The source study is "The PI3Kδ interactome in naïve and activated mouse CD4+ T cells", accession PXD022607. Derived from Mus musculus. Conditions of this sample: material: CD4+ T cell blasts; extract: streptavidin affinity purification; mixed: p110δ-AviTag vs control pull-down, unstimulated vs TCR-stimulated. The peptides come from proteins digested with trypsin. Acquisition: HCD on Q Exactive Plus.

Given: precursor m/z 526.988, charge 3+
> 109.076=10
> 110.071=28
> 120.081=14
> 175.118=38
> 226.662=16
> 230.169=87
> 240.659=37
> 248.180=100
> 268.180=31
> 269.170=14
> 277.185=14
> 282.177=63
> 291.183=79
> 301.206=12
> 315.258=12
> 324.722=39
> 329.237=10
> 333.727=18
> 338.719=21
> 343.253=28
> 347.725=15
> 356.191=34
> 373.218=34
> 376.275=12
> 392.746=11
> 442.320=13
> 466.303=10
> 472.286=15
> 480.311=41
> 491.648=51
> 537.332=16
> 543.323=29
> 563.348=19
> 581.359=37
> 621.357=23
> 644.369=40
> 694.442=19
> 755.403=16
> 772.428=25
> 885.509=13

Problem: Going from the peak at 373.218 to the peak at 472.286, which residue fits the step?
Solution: The peaks are 99.068 apart, matching valine (V) with residue mass 99.068.

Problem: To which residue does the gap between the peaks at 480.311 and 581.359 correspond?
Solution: Spacing 101.048 -> threonine (T), residue mass 101.048.

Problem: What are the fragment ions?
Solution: {"110.071": "H immonium", "175.118": "y1", "230.169": "tag ion", "240.659": "b2^2", "282.177": "b3-H2O^2", "291.183": "b3^2", "315.258": "a1", "338.719": "b4-H2O^2", "343.253": "b1", "347.725": "b4^2", "356.191": "y3-NH3", "373.218": "y3", "472.286": "y4", "480.311": "b2", "543.323": "y5", "563.348": "b3-H2O", "581.359": "b3", "644.369": "y6", "694.442": "b4", "755.403": "y7-NH3", "772.428": "y7", "885.509": "y8"}

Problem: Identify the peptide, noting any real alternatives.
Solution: [TMT6plex]-LHTLLQTAVPTR
Confidence: 99%